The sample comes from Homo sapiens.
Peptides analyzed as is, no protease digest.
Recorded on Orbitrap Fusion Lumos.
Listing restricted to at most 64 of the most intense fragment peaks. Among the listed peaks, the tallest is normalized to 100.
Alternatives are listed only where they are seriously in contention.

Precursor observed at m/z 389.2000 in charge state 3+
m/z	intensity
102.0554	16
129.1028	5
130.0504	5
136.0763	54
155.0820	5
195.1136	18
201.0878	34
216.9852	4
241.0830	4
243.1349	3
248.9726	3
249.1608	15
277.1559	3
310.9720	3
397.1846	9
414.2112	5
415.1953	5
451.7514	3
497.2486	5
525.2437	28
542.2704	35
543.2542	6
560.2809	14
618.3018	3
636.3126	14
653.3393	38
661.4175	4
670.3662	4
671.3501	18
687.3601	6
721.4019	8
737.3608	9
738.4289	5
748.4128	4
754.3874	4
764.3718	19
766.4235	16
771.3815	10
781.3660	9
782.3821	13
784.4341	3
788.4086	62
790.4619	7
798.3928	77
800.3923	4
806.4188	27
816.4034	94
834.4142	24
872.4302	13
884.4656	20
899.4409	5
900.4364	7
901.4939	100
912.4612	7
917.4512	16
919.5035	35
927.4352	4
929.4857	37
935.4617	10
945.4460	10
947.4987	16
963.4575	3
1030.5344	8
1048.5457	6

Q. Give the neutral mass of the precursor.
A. Computed: 1164.578 Da. Method: (m/z − 1.00728) × 3.

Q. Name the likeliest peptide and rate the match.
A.
- EERQKYLEA, near certain

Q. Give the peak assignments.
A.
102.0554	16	a1
129.1028	5	none
130.0504	5	none
136.0763	54	Y immonium
155.0820	5	none
195.1136	18	none
201.0878	34	y2-H2O
216.9852	4	none
241.0830	4	b2-H2O
243.1349	3	none
248.9726	3	none
249.1608	15	none
277.1559	3	none
310.9720	3	none
397.1846	9	b3-H2O
414.2112	5	int ERQ
415.1953	5	b3
451.7514	3	none
497.2486	5	none
525.2437	28	b4-H2O
542.2704	35	none
543.2542	6	b4
560.2809	14	none
618.3018	3	none
636.3126	14	none
653.3393	38	b5-H2O
661.4175	4	none
670.3662	4	none
671.3501	18	b5
687.3601	6	none
721.4019	8	none
737.3608	9	none
738.4289	5	none
748.4128	4	none
754.3874	4	none
764.3718	19	none
766.4235	16	none
771.3815	10	none
781.3660	9	none
782.3821	13	none
784.4341	3	none
788.4086	62	none
790.4619	7	none
798.3928	77	none
800.3923	4	none
806.4188	27	a6
816.4034	94	b6-H2O
834.4142	24	b6
872.4302	13	none
884.4656	20	none
899.4409	5	none
900.4364	7	none
901.4939	100	none
912.4612	7	none
917.4512	16	none
919.5035	35	a7
927.4352	4	none
929.4857	37	b7-H2O
935.4617	10	none
945.4460	10	none
947.4987	16	b7
963.4575	3	none
1030.5344	8	none
1048.5457	6	none

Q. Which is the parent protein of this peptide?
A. Obg-like ATPase 1 (OLA1, Q9NTK5), residues 277 to 285.

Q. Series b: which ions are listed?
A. b3, b4, b5, b6 and b7.

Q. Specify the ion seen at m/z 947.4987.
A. The signal at m/z 947.4987 is annotated b7: the first 7 residues (EERQKYL), charge 1+.

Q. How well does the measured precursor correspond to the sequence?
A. Since the calculated m/z is 389.1998, the error works out to +0.6 ppm.